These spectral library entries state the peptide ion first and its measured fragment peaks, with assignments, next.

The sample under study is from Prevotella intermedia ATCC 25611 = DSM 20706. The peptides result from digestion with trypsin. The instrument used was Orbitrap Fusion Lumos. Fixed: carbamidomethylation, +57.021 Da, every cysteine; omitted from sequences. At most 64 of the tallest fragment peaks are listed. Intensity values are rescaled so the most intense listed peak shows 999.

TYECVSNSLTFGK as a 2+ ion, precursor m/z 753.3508
101.071, 19
102.055, 18 <immonium E>
110.071, 19
120.081, 38 <immonium F>
129.066, 27
129.102, 57 <y1-H2O>
130.086, 24 <y1-NH3>
133.043, 27 <immonium C(cam)>
136.076, 124 <immonium Y>
147.077, 29
147.113, 41 <y1>
186.124, 30 <y2-H2O>
192.102, 29
193.097, 30
199.072, 19
199.181, 22
204.135, 167 <y2>
232.112, 37 <int(CV-CO)>
235.145, 18
237.124, 999 <a2>
244.076, 26
244.093, 20
251.103, 17
260.107, 30 <int(CV)>
262.086, 23 <int(EC-CO)>
265.119, 386 <b2>
272.070, 83 <int(EC-H2O)>
280.130, 19
290.081, 104 <int(EC)>
293.114, 59 <int(YE)>
298.140, 25
343.144, 26
351.203, 199 <y3>
357.177, 18
362.135, 19
371.139, 34 <int(ECV-H2O)>
376.151, 31 <b3-H2O>
389.149, 23 <int(ECV)>
394.162, 110 <b3>
411.188, 22
452.251, 225 <y4>
453.145, 24 <int(YEC)>
463.183, 48
544.243, 20
554.194, 44 <b4>
565.335, 63 <y5>
634.355, 17 <y6-H2O>
641.236, 21
652.368, 103 <y6>
659.248, 27
744.342, 29 <prec-H2O++>
749.388, 18 <y7-NH3>
766.411, 110 <y7>
835.432, 27 <y8-H2O>
836.418, 39 <y8-NH3>
853.443, 568 <y8>
935.491, 22 <y9-NH3>
952.511, 252 <y9>
1035.497, 19
1094.527, 19 <y10-H2O>
1095.516, 34 <y10-NH3>
1112.542, 274 <y10>
1223.574, 63 <y11-H2O>
1241.583, 255 <y11>
Certainty: secure, 99%